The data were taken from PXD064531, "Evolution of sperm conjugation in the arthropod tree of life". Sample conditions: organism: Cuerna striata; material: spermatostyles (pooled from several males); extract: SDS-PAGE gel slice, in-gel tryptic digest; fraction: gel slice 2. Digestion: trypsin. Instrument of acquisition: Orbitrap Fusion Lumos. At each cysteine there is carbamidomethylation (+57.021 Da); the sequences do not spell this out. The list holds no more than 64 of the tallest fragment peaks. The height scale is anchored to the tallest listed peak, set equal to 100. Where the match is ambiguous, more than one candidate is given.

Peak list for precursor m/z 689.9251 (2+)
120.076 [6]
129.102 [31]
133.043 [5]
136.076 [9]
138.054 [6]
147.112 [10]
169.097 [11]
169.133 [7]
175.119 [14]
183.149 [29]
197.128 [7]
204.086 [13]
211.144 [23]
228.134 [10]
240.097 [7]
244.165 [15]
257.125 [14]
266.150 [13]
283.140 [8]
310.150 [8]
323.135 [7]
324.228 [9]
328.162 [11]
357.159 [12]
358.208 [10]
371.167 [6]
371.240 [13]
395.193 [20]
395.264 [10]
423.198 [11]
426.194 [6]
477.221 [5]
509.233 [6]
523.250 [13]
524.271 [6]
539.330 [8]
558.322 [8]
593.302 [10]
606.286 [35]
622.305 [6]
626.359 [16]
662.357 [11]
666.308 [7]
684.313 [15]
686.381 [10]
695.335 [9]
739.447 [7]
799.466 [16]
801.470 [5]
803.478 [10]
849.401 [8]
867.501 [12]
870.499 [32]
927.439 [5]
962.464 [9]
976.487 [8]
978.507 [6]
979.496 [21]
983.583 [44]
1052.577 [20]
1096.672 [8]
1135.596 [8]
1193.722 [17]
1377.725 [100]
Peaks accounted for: [(129.102, "y1-H2O+"), (147.112, "y1+"), (169.097, "b2-NH3+"), (244.165, "y2+"), (266.150, "b3-NH3+"), (324.228, "internal-PII"), (358.208, "y3+"), (395.264, "internal-PIIA"), (558.322, "y5+"), (686.381, "y6+"), (799.466, "y7+"), (870.499, "y8+"), (983.583, "y9+"), (1096.672, "y10+"), (1193.722, "y11+")]
Candidate: GKPIIALQSINPK, confident
Mods: none; Elemental formula: C63H111N17O17; Mass error: +0.9 ppm; Matched intensity: 28%; Backbone bonds with an ion: 10 of 12; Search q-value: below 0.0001; Stretches of unproven order: G1-K2, S9-I10